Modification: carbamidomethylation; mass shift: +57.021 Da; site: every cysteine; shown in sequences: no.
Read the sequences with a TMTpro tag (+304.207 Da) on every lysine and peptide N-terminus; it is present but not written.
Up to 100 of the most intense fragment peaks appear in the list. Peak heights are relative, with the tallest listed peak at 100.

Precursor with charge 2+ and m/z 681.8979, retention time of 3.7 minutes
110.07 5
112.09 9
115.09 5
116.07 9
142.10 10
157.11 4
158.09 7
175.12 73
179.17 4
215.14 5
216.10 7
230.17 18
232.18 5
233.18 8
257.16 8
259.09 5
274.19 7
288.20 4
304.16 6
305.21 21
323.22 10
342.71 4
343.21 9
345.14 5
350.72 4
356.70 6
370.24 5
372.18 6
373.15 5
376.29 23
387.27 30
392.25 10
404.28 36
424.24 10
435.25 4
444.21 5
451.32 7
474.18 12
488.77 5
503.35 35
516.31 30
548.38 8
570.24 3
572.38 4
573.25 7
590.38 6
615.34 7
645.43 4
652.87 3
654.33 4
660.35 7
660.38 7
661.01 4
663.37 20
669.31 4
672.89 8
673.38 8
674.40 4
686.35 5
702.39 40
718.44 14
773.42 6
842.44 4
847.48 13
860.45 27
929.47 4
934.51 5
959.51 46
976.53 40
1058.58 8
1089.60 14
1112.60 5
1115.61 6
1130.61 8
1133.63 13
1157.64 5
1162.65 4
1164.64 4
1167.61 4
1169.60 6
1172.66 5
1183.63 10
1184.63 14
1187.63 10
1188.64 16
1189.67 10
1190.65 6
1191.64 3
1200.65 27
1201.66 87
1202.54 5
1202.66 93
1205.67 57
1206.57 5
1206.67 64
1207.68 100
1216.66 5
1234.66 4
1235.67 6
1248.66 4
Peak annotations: imm R-NH3 = 112.09 | y1-H2O = 157.11 | y1-NH3 = 158.09 | y1 = 175.12 | y2-NH3 = 257.16 | y2 = 274.19 | intact tag = 305.21 | int. SQE = 345.14 | y3-NH3 = 370.24 | int. EEI = 372.18 | a1 = 376.29 | y3 = 387.27 | b1 = 404.28 | int. VSQE = 444.21 | int. SQEE = 474.18 | b2 = 503.35 | y4 = 516.31 | b3-H2O = 572.38 | b3 = 590.38 | parent-H2O²⁺ = 672.89 | parent-NH3²⁺ = 673.38 | b4 = 718.44 | y6 = 773.42 | y7-H2O = 842.44 | b5 = 847.48 | y7 = 860.45 | y8 = 959.51 | b6 = 976.53 | b7 = 1089.60
Proposed peptides:
1. VVSQEEIVR	very high, 99%
Formula: C53[13C]7H104N14[15N]2O19; Mass error: -2.0 ppm; Bonds covered: 8 of 8; Protein match: ATP-dependent translocase ABCB1 (ABCB1, P08183); Organism: Homo sapiens; Measured neutral mass: 1361.781 Da; Stretches of unproven order: none

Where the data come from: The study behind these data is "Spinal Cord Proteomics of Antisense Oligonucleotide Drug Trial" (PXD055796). Source species: Homo sapiens. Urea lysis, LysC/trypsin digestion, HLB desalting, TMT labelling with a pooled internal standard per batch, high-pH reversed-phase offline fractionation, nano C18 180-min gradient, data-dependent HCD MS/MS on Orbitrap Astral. Conditions of this sample: run type: fraction series; material: spinal cord tissue; extract: high-pH reversed-phase peptide fraction; fraction: 56. Protease used: trypsin. Instrument used: Orbitrap Astral. Fragmentation used: HCD.